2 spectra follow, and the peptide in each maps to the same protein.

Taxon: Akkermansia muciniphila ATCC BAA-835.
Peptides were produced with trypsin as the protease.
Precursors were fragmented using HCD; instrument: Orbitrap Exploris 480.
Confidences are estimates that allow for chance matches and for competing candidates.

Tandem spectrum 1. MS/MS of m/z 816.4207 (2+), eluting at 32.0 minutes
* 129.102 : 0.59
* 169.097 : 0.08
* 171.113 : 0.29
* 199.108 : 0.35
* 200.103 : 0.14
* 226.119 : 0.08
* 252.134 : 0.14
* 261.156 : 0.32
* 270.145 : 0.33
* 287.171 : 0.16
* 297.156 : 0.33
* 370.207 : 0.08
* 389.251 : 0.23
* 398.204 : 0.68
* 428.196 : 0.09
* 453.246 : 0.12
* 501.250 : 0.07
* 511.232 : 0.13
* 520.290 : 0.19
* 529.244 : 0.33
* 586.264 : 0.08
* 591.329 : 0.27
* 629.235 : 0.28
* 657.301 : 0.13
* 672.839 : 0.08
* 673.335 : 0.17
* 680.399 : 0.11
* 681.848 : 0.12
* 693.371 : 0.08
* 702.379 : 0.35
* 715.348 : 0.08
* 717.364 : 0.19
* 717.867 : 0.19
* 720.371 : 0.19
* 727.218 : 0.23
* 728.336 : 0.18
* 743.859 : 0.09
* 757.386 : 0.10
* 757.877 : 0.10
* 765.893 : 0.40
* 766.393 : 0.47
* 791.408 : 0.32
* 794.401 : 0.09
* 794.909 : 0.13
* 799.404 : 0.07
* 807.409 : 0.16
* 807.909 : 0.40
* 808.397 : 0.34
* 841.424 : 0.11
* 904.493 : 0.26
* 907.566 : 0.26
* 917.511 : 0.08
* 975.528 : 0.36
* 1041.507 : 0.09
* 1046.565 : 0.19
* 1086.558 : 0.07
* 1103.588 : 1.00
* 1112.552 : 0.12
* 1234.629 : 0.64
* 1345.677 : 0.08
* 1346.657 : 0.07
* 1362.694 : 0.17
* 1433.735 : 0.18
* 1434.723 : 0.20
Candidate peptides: {"TPAQMGAALAEAMKNK": "confident, 99%"}
Annotated peaks: 129.102: y1-H2O | 169.097: int PA | 171.113: a2 | 199.108: b2 | 200.103: int AQ | 252.134: b3-H2O | 261.156: y2 | 270.145: b3 | 297.156: int PAQ | 370.207: a4 | 389.251: y3 | 398.204: b4 | 428.196: int PAQM | 501.250: a5 | 511.232: b5-H2O | 520.290: y4 | 529.244: b5 | 586.264: b6 | 591.329: y5 | 657.301: b7 | 672.839: y13-H2O^2+ | 673.335: y13-NH3^2+ | 681.848: y13^2+ | 717.364: y14^2+ | 717.867: y14^2+ 13C | 720.371: y6 | 728.336: b8 | 757.386: y15-NH3^2+ | 765.893: y15^2+ | 766.393: y15^2+ 13C | 791.408: y7 | 807.409: precursor-H2O^2+ | 807.909: precursor-NH3^2+ | 841.424: b9 | 904.493: y8 | 975.528: y9 | 1041.507: b11 | 1046.565: y10 | 1086.558: y11-NH3 | 1103.588: y11 | 1234.629: y12 | 1362.694: y13 | 1433.735: y14

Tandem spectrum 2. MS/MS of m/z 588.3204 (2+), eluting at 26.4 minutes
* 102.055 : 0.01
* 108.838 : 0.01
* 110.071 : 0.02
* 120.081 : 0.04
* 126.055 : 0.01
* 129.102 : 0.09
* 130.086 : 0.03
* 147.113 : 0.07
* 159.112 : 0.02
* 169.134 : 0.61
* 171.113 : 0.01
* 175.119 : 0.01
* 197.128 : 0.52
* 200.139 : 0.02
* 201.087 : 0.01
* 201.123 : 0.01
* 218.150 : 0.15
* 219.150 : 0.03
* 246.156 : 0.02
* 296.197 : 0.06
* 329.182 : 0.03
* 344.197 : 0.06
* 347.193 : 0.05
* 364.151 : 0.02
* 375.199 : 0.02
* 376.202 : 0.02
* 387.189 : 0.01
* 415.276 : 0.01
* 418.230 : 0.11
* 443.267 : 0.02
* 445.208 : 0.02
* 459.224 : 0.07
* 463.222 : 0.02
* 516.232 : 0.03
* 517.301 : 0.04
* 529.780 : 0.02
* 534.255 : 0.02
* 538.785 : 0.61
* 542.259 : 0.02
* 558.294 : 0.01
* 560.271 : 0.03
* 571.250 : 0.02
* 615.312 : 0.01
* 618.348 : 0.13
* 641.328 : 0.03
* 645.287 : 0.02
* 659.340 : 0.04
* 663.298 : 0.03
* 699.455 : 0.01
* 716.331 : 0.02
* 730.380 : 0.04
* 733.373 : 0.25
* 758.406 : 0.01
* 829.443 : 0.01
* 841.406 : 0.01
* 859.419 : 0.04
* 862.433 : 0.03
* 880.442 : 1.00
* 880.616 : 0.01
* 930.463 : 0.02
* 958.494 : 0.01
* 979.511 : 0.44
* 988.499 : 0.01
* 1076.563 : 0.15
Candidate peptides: {"VPVFDTVAEAK": "confident, 99%"}
Annotated peaks: 102.055: E immonium | 120.081: F immonium | 129.102: y1-H2O | 130.086: y1-NH3 | 147.113: y1 | 169.134: a2 | 171.113: int VA | 197.128: b2 | 200.139: y2-H2O | 201.087: int AE | 201.123: y2-NH3 | 218.150: y2 | 296.197: b3 | 329.182: y3-H2O | 344.197: int PVF | 347.193: y3 | 364.151: int FDT | 387.189: int DTVA | 418.230: y4 | 443.267: b4 | 459.224: int PVFD | 463.222: int VFDT | 517.301: y5 | 529.780: y10-H2O^2+ | 538.785: y10^2+ | 558.294: b5 | 560.271: int PVFDT | 618.348: y6 | 641.328: b6-H2O | 659.340: b6 | 733.373: y7 | 758.406: b7 | 829.443: b8 | 862.433: y8-H2O | 880.442: y8 | 958.494: b9 | 979.511: y9 | 1076.563: y10

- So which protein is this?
  Succinate--CoA ligase [ADP-forming] subunit alpha (sucD, B2UMH4).

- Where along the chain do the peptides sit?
  VPVFDTVAEAK (52-62), TPAQMGAALAEAMKNK (278-293).

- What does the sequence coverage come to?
  27 out of 295 residues (9%).